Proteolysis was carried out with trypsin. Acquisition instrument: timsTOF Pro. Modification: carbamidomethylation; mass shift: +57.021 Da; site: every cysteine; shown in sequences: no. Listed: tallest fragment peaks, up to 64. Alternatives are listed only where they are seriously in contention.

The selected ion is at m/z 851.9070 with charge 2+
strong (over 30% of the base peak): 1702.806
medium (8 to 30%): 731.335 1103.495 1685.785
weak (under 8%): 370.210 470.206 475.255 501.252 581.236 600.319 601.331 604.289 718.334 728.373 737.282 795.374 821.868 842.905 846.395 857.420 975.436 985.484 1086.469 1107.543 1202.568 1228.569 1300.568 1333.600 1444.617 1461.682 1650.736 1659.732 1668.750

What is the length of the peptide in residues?
Peptide length = 14 residues.

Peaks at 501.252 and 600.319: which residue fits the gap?
Measured gap 99.067 versus residue mass 99.068: a match to valine (V).

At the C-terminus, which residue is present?
K, lysine.

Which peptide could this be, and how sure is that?
LQQMVQEQNEAQEK (0.99)

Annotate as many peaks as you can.
1702.806 = p; 1103.495 = y9; 731.335 = y12^2; 1202.568 = y10; 600.319 = b5; 370.210 = b3; 975.436 = y8; 846.395 = y7; 842.905 = p-H2O^2; 718.334 = y6; 1333.600 = y11; 501.252 = b4; 1444.617 = y12-NH3; 1461.682 = y12; 857.420 = b7; 475.255 = y4; 728.373 = b6; 985.484 = b8; 1086.469 = y9-NH3; 1228.569 = b10; 795.374 = y13^2; 604.289 = y5

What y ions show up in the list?
y4, y5, y6, y7, y8, y9, y10, y11, y12 and y13.

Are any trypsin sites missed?
None.

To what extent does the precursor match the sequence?
Referenced to the computed m/z of 851.9069, the error is +0.1 ppm.

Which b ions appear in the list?
b3, b4, b5, b6, b7, b8 and b10.